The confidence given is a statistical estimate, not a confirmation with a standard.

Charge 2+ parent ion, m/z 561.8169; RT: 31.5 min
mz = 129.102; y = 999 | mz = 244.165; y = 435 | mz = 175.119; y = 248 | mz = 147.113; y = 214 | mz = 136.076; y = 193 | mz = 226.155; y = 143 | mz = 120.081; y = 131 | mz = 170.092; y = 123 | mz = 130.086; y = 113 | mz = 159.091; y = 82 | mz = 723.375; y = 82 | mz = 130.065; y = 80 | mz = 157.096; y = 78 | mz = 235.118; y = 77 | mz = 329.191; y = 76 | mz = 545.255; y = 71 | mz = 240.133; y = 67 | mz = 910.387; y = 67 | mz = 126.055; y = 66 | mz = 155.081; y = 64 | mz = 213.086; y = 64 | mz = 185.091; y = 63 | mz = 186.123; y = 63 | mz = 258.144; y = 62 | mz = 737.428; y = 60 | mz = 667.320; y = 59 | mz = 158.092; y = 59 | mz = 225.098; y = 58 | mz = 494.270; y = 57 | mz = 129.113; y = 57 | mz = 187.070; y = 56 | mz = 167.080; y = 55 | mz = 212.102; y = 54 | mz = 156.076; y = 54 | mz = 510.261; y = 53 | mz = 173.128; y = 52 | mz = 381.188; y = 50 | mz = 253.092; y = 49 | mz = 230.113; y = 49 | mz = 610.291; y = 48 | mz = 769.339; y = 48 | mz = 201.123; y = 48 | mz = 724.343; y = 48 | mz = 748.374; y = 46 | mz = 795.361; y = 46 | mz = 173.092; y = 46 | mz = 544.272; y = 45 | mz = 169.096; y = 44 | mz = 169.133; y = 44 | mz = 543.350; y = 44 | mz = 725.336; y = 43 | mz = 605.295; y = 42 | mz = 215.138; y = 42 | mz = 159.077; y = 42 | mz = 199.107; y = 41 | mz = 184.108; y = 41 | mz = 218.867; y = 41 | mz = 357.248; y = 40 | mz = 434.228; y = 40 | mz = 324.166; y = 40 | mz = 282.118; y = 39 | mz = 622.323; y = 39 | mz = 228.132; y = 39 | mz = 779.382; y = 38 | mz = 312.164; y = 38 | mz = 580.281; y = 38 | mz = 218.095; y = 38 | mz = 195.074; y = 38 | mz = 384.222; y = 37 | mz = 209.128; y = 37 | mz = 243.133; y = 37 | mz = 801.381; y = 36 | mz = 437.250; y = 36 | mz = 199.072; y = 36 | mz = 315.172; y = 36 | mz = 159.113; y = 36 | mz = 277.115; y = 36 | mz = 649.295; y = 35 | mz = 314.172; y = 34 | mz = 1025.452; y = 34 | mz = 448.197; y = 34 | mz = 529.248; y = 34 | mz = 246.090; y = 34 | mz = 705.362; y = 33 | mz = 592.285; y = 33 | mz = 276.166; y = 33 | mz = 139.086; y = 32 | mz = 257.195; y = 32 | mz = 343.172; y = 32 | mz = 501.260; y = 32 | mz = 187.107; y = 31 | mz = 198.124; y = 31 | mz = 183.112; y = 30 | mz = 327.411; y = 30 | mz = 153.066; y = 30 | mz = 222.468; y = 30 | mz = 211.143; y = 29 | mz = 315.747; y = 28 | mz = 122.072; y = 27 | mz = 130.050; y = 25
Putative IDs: {"GVTQGHSVLPK": 0.99}
Modifications: none
Error: -0.1 ppm
Share of listed intensity explained: 39%
Backbone bonds with an ion: 8 of 10
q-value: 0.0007
Measured neutral mass: 1121.619 Da
Termini: one end was not made by the enzyme
Peaks accounted for: a(2) 129.102 | y(1)-17 130.086 | b(2)-18 139.086 | y(1) 147.113 | b(2) 157.096 | y(2)-18 226.155 | b(3)-18 240.133 | y(2) 244.165 | b(3) 258.144 | internal GHS 282.118 | internal HSV 324.166 | y(3) 357.248 | internal GHSV 381.188 | internal HSVL 437.250 | y(5) 543.350 | b(6) 580.281 | b(7)-18 649.295 | b(7) 667.320 | y(7) 737.428 | b(8)-18 748.374

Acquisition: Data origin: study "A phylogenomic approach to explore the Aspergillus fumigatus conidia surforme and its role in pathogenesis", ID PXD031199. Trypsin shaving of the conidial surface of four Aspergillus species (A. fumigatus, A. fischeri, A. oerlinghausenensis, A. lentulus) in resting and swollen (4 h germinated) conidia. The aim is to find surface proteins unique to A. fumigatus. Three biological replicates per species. Sample details: material: conidial surface peptides (trypsin shaving); medium: potato dextrose agar. The proteins were cleaved with trypsin. Mass spectrometer: Q Exactive HF.